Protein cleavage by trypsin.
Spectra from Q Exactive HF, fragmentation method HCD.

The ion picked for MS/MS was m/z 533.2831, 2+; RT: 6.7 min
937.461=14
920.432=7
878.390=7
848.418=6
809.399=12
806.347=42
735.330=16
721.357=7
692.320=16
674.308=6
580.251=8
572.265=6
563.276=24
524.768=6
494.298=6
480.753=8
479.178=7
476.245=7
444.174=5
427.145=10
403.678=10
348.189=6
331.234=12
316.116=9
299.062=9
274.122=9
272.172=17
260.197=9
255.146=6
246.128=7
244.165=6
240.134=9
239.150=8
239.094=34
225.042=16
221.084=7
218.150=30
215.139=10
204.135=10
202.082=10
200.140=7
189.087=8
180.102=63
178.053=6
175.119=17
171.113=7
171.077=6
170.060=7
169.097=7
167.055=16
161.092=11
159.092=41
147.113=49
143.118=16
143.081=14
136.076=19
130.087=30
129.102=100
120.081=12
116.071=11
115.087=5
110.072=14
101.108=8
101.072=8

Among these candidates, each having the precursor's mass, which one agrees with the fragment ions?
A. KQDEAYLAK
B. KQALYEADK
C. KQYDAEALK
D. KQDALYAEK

A

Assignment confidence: very high
Explained peaks: [(101.07, "imm. Q"), (101.11, "a1"), (129.10, "y1-H2O"), (130.09, "y1-NH3"), (136.08, "imm. Y"), (147.11, "y1"), (200.14, "y2-H2O"), (218.15, "y2"), (239.15, "b2-H2O"), (240.13, "b2-NH3"), (316.12, "internal-DEA"), (331.23, "y3"), (348.19, "internal-AYL"), (444.17, "internal-QDEA"), (479.18, "internal-DEAY"), (494.30, "y4"), (524.77, "parent-NH3++"), (572.27, "b5"), (735.33, "b6"), (809.40, "y7"), (848.42, "b7"), (920.43, "y8-NH3"), (937.46, "y8")]